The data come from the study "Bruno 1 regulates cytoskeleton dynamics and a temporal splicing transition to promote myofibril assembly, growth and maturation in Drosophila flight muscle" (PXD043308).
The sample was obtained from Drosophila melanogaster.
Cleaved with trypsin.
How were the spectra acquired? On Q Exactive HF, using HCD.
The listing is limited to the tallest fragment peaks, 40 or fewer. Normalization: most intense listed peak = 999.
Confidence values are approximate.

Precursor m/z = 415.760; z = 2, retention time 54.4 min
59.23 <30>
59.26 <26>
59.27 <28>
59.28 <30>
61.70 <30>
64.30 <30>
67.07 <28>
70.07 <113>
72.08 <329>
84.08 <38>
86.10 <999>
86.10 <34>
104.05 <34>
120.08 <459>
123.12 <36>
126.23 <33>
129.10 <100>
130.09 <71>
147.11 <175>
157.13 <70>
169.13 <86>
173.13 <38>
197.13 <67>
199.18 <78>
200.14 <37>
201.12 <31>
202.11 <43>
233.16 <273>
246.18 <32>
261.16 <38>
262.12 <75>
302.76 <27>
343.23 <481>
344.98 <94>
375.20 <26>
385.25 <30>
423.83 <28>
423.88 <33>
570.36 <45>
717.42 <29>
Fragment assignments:
- 147.11: y1
- 246.18: y2
- 343.23: y3
- 570.36: y5
- 717.42: y6
- 261.16: b2
- 375.20: b3
- 129.10: y1-H2O
- 130.09: y1-NH3
- 233.16: a2
- 169.13: int. PV-CO
- 197.13: int. PV
- 262.12: int. FN
- 70.07: imm. P
- 72.08: imm. V
- 84.08: imm. K-NH3
- 86.10: imm. L/I
- 120.08: imm. F
Sequence: LFNIPVK
Chance of being right: 0.99
Competing matches: -
Monoisotopic mass: 829.5062 Da | Cleavages seen: 6 of 6 | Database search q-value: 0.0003 | Source protein: Nicotinate phosphoribosyltransferase (Naprt, Q9VQX4) | Residues: 214-220 | Organism: Drosophila melanogaster | Measured neutral mass: 829.505 Da | Order taken from the database: none